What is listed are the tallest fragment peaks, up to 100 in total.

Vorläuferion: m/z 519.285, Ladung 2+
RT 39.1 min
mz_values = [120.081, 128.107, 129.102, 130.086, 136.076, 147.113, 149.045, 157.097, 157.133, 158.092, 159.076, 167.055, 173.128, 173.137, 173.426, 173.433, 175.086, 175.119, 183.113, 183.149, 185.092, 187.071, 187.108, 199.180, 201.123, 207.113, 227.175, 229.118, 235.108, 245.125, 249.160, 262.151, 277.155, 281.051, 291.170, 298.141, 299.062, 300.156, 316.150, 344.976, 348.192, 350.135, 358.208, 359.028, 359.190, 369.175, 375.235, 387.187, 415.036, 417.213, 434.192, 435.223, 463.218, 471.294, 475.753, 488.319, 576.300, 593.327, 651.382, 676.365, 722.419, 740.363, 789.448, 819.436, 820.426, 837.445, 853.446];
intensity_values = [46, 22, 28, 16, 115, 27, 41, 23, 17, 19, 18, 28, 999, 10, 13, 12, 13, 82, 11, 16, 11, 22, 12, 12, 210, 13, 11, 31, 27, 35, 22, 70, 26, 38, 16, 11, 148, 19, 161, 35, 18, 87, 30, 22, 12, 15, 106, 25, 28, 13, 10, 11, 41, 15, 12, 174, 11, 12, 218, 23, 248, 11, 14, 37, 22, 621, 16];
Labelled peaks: 175.119 = y1; 262.151 = y2; 375.235 = y3; 488.319 = y4; 651.382 = y5; 722.419 = y6; 837.445 = y7; 201.123 = b2; 316.150 = b3; 387.187 = b4; 158.092 = y1-NH3; 245.125 = y2-NH3; 358.208 = y3-NH3; 471.294 = y4-NH3; 819.436 = y7-H2O; 820.426 = y7-NH3; 183.113 = b2-H2O; 298.141 = b3-H2O; 369.175 = b4-H2O; 173.128 = a2; 359.190 = a4; 159.076 = internal DA-CO; 187.071 = internal DA; 199.180 = internal LL-CO; 207.113 = internal AY-CO; 227.175 = internal LL; 229.118 = internal LD; 235.108 = internal AY; 249.160 = internal YL-CO; 277.155 = internal YL; 300.156 = internal LDA; 348.192 = internal AYL; 350.135 = internal DAY; 463.218 = internal LDAY; 136.076 = immonium Y
First choice: SLDAYLLSR
How sure: 0.99
PTMs: none | Calculated monoisotopic mass: 1036.5553 Da | Intensity explained: 83% | Cleavages seen: 7 of 8 | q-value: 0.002 | Protein's organism: Beta vulgaris | Observed mass: 1036.555 Da | Termini: one end was not made by the enzyme | Stretches of unproven order: S1-L2

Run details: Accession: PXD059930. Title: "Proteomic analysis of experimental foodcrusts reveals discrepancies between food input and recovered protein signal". Salmon, beef fat and beetroot were mixed in 20% steps (21 mixtures), cooked repeatedly in ceramic vessels and the charred foodcrust was sampled after the 1st, 5th and 9th cooking and after 52 days of burial. Proteomics tested how well the recovered proteins reflect the food input. This deposit holds a few food reference runs and a foodcrust run. enzyme=trypsin. How were the spectra acquired? On Orbitrap Fusion, using HCD.